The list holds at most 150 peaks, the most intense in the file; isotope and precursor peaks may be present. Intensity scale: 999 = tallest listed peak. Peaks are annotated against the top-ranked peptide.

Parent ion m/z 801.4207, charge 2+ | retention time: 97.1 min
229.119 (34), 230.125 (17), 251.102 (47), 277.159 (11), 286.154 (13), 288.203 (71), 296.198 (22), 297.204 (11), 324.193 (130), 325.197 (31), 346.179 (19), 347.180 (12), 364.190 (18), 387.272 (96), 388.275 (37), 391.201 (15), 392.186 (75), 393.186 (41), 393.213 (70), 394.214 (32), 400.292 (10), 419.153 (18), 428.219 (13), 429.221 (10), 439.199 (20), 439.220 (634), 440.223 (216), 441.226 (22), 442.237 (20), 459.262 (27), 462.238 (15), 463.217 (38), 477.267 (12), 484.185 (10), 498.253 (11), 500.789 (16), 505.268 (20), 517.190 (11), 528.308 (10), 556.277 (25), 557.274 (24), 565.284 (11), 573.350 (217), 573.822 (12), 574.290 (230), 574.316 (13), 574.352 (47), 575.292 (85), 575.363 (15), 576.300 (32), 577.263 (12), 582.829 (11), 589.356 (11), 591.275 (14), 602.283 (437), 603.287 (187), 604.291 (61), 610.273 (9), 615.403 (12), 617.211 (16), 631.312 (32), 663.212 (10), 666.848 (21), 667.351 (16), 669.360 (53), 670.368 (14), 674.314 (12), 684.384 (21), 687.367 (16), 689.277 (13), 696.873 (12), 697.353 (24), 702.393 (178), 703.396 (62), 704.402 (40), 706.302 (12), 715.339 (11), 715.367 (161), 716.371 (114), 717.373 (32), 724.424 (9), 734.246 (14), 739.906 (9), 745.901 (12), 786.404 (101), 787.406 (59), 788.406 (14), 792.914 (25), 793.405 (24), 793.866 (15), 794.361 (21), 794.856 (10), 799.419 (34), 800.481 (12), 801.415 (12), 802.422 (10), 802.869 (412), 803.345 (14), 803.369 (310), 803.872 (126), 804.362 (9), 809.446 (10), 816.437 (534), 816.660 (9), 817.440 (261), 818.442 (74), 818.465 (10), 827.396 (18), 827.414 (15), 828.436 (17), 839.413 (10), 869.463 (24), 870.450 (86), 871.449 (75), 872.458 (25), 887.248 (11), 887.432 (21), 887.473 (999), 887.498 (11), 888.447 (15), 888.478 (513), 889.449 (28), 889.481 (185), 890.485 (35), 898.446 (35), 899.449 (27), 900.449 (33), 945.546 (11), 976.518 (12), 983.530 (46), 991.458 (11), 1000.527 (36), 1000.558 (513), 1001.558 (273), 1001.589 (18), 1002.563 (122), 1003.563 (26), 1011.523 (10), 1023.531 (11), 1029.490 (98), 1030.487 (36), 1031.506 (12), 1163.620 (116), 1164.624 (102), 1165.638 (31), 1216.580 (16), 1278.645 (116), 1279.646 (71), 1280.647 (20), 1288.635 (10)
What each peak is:
  288.20 y2 +IR
  387.27 y3 +V
  573.35 y4 +W
  702.39 y5 +E
  816.44 y6 +N
  887.47 y7 +A
  1000.56 y8 +L
  1163.62 y9 +Y
  1278.65 y10 +D
  745.90 y12++ +VI
  324.19 b3 +(pyro)-QVI
  439.22 b4 +D
  602.28 b5 +Y
  715.37 b6 +L
  786.40 b7 +A
  900.45 b8 +N
  1029.49 b9 +E
  684.38 y5-H2O
  869.46 y7-H2O
  870.45 y7-NH3
  983.53 y8-NH3
  631.31 y10-NH3++
  687.37 y11-H2O++
  697.35 b6-H2O
  296.20 a3
  574.29 a5
  872.46 a8
  792.91 parent-NH3++
  801.42 parent++
  229.12 int. ID
  286.15 int. WV
  462.24 int. YLAN
  463.22 int. DYLA
  505.27 int. IDYL
  325.20 b3 13C
  388.28 y3 13C
  440.22 b4 13C
  441.23 b4 13C2
  575.29 a5 13C
  576.30 a5 13C2
  603.29 b5 13C
  604.29 b5 13C2
  703.40 y5 13C
  704.40 y5 13C2
  716.37 b6 13C
  717.37 b6 13C2
  787.41 b7 13C
  788.41 b7 13C2
  817.44 y6 13C
  818.44 y6 13C2
  871.45 y7-NH3 13C
  888.48 y7 13C
  889.48 y7 13C2
  890.49 y7 13C3
  1001.56 y8 13C
  1002.56 y8 13C2
  1003.56 y8 13C3
  1030.49 b9 13C
  1164.62 y9 13C
  1279.65 y10 13C
  1280.65 y10 13C2
Best candidate: (pyro)-QVIDYLANEWVIR
Estimated confidence: confident, 99%
Modified residues: cyclisation to pyroglutamate on the N-terminus; Chemical formula: C75H112N18O21; Theoretical neutral mass: 1600.8249 Da; Precursor error: +1.2 ppm; Explained intensity: 77%; Observed mass: 1600.827 Da

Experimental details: The specimen is from Adineta vaga. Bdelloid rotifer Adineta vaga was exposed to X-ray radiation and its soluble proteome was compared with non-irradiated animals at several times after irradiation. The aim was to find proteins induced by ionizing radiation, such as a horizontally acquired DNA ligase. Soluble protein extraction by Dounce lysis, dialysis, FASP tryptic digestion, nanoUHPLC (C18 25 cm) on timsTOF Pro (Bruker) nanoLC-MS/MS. Sample details: material: whole animal soluble protein extract. Cleaved with trypsin. Spectrometer: timsTOF Pro.